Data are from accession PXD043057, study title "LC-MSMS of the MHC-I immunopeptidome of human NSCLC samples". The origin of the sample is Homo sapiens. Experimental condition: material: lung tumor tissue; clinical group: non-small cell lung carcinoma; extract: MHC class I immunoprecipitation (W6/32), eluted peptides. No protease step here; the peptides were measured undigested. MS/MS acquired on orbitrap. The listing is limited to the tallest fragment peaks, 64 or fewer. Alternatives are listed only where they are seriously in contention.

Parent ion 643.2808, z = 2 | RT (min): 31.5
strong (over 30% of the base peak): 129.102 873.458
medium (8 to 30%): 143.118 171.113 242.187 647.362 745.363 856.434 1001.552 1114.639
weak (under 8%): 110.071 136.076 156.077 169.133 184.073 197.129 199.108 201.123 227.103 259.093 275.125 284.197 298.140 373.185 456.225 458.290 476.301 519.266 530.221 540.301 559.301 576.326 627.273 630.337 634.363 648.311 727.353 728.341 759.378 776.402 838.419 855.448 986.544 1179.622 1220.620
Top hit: REEDPPGEEDL, 60%
Neutral mass: 1284.547 Da
Annotated peaks: b4 530.221, b5 627.273